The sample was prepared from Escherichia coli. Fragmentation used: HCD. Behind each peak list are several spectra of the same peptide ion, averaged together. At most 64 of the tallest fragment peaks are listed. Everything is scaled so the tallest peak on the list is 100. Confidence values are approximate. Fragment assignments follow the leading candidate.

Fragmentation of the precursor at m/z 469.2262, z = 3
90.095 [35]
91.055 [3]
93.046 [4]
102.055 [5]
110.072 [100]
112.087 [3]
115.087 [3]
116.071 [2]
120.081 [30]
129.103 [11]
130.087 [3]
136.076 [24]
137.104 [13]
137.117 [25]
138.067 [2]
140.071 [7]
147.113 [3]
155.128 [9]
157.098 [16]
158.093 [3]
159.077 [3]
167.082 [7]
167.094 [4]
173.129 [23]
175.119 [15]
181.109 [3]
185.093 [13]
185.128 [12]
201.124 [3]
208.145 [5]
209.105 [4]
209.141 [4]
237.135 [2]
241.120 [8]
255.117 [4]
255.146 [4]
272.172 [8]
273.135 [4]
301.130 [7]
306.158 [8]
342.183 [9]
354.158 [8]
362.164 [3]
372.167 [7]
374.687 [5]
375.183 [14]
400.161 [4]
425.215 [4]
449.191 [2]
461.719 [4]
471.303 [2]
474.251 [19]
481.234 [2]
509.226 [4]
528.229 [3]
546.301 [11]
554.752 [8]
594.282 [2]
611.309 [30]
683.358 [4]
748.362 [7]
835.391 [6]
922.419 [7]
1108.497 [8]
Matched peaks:
* 110.072 = Imm-H
* 611.309 = y5
* 173.129 = internal SL-CO
* 474.251 = y4
* 157.098 = a2
* 175.119 = y1
* 375.183 = y3
* 185.093 = b2
* 554.752 = y10^2+
* 306.158 = y5^2+
* 272.172 = y2
* 1108.497 = y10
* 167.082 = b2-H2O
* 748.362 = y6
* 835.391 = y7
* 102.055 = Imm-E
* 374.687 = y6^2+
* 255.146 = y2-NH3
* 209.141 = internal HV-CO
* 461.719 = y8^2+
* 158.093 = y1-NH3
* 112.087 = Imm-R-NH3
* 201.124 = internal SL
* 362.164 = internal SHH
* 237.135 = internal HV
* 594.282 = y5-NH3
* 449.191 = internal SSHH
Best hit: PSLGESSHHVCPR, 99%
Formula: C58H92N20O19S | Calculated monoisotopic mass: 1404.6568 Da | Matched intensity: 52% | Bonds covered: 10 of 12 | Protein match: Ribonuclease E (rne, P21513) | Protein's organism: Escherichia coli